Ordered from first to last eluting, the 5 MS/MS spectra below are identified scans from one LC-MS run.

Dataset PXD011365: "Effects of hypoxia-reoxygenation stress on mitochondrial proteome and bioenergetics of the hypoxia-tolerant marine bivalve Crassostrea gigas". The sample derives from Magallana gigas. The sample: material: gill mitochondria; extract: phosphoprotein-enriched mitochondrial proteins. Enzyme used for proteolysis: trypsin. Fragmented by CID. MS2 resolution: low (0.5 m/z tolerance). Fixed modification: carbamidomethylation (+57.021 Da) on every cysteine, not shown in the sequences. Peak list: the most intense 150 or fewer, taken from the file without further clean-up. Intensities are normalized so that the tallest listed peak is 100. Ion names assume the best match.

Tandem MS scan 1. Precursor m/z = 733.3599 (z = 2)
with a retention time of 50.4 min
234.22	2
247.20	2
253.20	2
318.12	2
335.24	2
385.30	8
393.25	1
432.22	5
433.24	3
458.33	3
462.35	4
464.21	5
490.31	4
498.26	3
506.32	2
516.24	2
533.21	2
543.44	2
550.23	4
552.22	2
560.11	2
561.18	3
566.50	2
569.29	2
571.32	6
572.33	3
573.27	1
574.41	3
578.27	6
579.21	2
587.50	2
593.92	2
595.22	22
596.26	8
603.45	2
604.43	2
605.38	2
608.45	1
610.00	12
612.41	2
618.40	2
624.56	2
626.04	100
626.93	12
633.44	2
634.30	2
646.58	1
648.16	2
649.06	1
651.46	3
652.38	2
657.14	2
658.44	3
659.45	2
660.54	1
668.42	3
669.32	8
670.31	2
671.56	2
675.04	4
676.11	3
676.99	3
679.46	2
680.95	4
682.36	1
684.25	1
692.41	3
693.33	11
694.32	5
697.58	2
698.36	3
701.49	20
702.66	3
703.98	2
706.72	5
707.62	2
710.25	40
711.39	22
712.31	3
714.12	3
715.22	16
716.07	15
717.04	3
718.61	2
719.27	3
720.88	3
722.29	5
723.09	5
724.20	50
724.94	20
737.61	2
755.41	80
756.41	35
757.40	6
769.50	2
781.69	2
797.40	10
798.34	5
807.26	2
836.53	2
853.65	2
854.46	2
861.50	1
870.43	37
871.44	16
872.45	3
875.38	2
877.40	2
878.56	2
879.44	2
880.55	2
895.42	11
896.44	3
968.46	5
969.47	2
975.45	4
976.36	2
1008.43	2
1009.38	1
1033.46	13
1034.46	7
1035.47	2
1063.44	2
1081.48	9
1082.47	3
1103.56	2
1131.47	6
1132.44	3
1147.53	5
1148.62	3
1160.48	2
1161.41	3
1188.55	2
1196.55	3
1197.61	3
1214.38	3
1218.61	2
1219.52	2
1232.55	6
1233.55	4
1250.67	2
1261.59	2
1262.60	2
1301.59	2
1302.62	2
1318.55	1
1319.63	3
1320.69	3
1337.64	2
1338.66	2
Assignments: 335.24 y3; 498.26 y4; 669.32 y6; 895.42 y8; 1081.48 y9; 1196.55 y10; 385.30 b3; 571.32 b4; 668.42 b5; 797.40 b6; 968.46 b8; 1131.47 b9; 1232.55 b10; 1319.63 b11; 595.22 y5-NH3; 253.20 b2-NH3; 1103.56 a9; 724.20 precursor-H2O^2; 572.33 b4+i; 596.26 y5-NH3+i; 670.31 y6+i; 896.44 y8+i; 969.47 b8+i; 1082.47 y9+i; 1132.44 b9+i; 1233.55 b10+i; 1320.69 b11+i
Suggested sequence: LRDWPEGNYTSK 0.99
Observed mass: 1464.705 Da

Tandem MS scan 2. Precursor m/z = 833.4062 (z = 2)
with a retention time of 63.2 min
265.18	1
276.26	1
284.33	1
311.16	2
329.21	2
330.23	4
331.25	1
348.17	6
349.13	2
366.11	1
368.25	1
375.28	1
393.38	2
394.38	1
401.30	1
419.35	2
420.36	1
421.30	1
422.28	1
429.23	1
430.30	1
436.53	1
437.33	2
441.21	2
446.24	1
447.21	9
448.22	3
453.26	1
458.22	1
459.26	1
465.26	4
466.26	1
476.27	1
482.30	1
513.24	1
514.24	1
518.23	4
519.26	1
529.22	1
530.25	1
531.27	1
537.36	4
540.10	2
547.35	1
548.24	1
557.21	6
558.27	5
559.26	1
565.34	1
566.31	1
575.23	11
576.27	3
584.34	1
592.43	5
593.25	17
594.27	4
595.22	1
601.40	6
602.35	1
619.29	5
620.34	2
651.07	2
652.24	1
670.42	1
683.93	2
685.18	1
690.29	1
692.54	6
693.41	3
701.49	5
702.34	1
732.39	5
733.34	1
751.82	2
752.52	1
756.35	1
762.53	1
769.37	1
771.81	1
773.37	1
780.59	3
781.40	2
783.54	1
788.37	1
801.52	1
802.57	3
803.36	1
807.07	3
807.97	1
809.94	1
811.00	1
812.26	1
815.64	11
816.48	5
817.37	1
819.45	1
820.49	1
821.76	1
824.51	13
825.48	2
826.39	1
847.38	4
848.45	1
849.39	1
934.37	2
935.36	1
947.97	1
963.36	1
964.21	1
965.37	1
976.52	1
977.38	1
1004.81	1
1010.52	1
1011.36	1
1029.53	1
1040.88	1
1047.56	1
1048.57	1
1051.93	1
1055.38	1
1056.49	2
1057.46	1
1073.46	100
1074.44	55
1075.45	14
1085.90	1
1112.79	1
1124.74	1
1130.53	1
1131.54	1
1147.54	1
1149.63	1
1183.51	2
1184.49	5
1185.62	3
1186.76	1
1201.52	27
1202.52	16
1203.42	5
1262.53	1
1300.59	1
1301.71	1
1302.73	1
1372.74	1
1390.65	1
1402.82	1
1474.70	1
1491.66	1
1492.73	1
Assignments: 518.23 y4; 619.29 y5; 732.39 y6; 847.38 y7; 1073.46 y9; 537.36 y9^2; 1201.52 y10; 701.49 y12^2; 465.26 b4; 593.25 b5; 934.37 b8; 1184.49 y10-NH3; 592.43 y10-H2O^2; 348.17 b3-H2O; 447.21 b4-H2O; 575.23 b5-H2O; 824.51 precursor-H2O^2; 466.26 b4+i; 519.26 y4+i; 594.27 b5+i; 620.34 y5+i; 733.34 y6+i; 848.45 y7+i; 935.36 b8+i; 1074.44 y9+i; 1185.62 y10-NH3+i; 1202.52 y10+i
Suggested sequence: YTTVQPEDLTNQTR 0.99
Observed mass: 1664.798 Da

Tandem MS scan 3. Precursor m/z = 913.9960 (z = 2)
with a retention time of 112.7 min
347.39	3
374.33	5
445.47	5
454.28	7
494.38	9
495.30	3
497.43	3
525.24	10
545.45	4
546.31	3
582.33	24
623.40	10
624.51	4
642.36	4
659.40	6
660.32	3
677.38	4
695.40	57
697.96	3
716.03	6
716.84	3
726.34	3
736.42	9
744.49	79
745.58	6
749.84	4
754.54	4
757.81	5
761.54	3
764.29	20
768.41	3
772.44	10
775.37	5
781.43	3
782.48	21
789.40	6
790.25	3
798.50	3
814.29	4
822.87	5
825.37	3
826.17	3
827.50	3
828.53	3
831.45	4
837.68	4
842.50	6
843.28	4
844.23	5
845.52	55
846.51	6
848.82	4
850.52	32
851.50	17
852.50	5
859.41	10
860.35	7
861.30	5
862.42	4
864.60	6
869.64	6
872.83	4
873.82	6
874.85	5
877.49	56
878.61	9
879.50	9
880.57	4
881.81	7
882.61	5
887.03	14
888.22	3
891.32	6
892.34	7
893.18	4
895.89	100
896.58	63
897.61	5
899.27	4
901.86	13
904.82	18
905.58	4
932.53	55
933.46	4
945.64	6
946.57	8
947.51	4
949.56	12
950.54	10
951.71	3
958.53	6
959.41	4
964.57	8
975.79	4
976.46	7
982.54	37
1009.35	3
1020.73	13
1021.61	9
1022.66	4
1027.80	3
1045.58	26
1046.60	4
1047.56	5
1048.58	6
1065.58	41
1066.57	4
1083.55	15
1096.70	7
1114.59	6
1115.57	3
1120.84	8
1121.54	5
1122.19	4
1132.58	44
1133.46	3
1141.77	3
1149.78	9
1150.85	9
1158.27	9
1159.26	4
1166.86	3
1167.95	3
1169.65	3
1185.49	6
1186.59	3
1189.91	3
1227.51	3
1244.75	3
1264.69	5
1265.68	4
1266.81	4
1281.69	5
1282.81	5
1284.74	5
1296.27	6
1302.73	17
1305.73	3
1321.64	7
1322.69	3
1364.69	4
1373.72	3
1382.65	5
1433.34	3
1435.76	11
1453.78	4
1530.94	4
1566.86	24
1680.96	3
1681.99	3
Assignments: 374.33 y3; 546.31 y5; 744.49 y7; 845.52 y8; 932.53 y9; 1045.58 y10; 1132.58 y11; 623.40 y12^2; 1302.73 y13; 1373.72 y14; 772.44 y16^2; 454.28 b5; 525.24 b6; 582.33 b7; 695.40 b8; 782.48 b9; 982.54 b11; 1083.55 b12; 1281.69 b14; 1382.65 b15; 1453.78 b16; 1566.86 b17; 1680.96 b18; 827.50 y8-H2O; 1114.59 y11-H2O; 1284.74 y13-H2O; 677.38 b8-H2O; 877.49 b10-H2O; 964.57 b11-H2O; 1065.58 b12-H2O; 1264.69 b14-NH3; 1364.69 b15-H2O; 1435.76 b16-H2O; 904.82 precursor-H2O^2; 745.58 y7+i; 846.51 y8+i; 878.61 b10-H2O+i; 933.46 y9+i; 1046.60 y10+i; 1133.46 y11+i; 1265.68 b14-NH3+i; 1681.99 b18+i
Suggested sequence: (pyro)-QATLGAGLSLSTPTTAINK 0.99
Observed mass: 1825.977 Da

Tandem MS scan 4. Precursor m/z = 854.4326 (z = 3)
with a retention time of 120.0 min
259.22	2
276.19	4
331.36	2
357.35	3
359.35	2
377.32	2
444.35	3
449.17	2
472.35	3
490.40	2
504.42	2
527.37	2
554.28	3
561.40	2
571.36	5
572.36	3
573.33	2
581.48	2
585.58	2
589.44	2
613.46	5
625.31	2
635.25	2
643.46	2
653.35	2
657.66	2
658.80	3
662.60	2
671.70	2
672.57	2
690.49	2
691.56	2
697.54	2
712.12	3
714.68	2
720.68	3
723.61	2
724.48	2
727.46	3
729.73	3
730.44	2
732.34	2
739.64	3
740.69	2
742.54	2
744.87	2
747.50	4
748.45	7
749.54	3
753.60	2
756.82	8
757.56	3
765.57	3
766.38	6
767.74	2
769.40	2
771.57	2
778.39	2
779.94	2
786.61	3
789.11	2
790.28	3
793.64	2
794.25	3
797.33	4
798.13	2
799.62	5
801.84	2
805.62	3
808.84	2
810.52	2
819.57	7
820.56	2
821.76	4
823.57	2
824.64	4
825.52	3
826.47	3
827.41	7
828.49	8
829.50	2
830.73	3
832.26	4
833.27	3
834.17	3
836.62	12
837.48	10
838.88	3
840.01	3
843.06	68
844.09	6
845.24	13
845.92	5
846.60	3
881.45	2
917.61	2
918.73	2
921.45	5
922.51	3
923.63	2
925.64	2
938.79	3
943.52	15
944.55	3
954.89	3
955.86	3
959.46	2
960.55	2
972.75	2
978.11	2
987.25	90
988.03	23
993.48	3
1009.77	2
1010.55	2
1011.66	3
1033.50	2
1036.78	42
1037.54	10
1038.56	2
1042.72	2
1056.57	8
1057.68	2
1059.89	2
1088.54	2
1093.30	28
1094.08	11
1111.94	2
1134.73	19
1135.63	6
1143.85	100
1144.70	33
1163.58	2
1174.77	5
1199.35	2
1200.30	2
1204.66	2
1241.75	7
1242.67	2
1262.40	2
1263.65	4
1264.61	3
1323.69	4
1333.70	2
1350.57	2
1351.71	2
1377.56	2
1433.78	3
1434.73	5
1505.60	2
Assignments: 769.40 y7; 1010.55 y9; 845.24 y15^2; 987.25 y18^2; 1036.78 y19^2; 1093.30 y20^2; 1143.85 y21^2; 276.19 b2; 490.40 b4; 836.62 y15-H2O^2; 1134.73 y21-H2O^2; 756.82 y21-H2O^3; 571.36 b5-H2O
Suggested sequence: FQTIVPSVYAIGDCIQGPM(ox)LAHK 0.90
Observed mass: 2560.276 Da

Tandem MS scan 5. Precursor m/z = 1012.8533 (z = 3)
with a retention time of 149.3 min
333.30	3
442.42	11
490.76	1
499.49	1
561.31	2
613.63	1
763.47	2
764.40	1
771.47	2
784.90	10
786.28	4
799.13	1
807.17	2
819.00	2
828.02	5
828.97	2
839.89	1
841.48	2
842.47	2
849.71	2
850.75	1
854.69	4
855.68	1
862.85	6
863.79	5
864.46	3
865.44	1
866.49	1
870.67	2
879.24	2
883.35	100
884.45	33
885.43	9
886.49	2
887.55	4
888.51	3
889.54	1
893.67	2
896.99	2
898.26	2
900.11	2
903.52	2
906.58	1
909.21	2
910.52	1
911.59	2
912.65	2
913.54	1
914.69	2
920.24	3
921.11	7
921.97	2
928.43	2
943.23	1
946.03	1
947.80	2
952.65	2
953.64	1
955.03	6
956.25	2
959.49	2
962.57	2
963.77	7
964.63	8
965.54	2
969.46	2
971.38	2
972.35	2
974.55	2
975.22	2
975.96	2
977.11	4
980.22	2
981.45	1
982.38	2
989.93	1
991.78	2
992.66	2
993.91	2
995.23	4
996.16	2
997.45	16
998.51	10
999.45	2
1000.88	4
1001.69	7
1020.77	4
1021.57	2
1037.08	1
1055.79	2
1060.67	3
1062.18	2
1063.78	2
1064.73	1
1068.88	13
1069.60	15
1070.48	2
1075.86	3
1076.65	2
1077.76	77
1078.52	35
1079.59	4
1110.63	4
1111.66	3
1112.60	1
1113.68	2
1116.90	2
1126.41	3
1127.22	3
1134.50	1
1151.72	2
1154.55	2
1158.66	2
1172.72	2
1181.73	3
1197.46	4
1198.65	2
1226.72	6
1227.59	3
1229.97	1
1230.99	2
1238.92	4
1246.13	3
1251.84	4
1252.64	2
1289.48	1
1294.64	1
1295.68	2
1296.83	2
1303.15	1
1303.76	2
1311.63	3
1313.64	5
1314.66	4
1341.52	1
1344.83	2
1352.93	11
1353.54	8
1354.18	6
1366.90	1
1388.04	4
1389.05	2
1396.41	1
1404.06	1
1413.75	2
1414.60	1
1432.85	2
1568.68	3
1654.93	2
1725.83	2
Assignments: 333.30 y3; 786.28 y7; 883.35 y8; 442.42 y8^2; 997.45 y9; 1110.63 y10; 1197.46 y11; 1311.63 y12; 887.55 b8; 1113.68 b10; 1226.72 b11; 828.02 b15^2; 1077.76 b20^2; 1352.93 b25^2; 1295.68 b12-H2O; 1068.88 b20-H2O^2 or b20-NH3^2; 884.45 y8+i; 888.51 b8+i; 998.51 y9+i; 1111.66 y10+i; 1198.65 y11+i; 1227.59 b11+i; 1296.83 b12-H2O+i
Suggested sequence: ALEPHEPLPELSPMIANSLNPPQEVSAR 0.99
Observed mass: 3035.538 Da